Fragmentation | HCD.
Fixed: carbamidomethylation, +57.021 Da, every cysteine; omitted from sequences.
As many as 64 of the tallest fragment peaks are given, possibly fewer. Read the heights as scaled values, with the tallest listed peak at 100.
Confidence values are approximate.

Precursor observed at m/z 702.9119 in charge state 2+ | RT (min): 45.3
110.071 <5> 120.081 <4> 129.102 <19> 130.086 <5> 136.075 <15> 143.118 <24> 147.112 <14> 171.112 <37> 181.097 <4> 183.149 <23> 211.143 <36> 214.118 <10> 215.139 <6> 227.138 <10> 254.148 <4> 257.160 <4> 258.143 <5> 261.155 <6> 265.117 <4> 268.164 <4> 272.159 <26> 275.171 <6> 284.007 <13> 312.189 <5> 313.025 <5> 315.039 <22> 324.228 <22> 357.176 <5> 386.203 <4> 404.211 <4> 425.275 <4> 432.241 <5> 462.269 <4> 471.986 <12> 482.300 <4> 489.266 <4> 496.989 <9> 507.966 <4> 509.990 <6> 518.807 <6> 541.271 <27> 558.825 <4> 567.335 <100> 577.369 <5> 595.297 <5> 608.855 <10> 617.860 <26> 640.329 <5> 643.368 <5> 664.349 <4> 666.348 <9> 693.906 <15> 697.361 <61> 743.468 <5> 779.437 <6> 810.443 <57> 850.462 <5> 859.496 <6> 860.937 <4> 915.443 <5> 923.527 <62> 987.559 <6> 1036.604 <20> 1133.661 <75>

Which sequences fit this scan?
GLTPLLLGVHEQK
Confidence in the match: high, 99%

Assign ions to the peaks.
{"110.071": "imm. H", "129.102": "y1-H2O", "130.086": "y1-NH3", "143.118": "a2", "147.112": "y1", "171.112": "b2", "183.149": "int PL-CO", "211.143": "int PL", "215.139": "int LT", "254.148": "b3-H2O", "257.160": "y2-H2O", "258.143": "y2-NH3", "272.159": "b3", "275.171": "y2", "312.189": "int LTP", "324.228": "int PLL", "386.203": "y3-H2O", "404.211": "y3", "425.275": "int LTPL", "462.269": "y8 2+", "482.300": "b5", "518.807": "y9 2+", "541.271": "y4", "558.825": "y10-NH3 2+", "567.335": "y10 2+", "577.369": "b6-H2O", "608.855": "y11-H2O 2+", "617.860": "y11 2+", "693.906": "precursor-H2O 2+", "697.361": "y6", "810.443": "y7", "923.527": "y8", "1036.604": "y9", "1133.661": "y10"}

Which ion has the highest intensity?
At m/z 567.335 the ion is y10 2+, which denotes the last 10 residues (PLLLGVHEQK), charge 2+.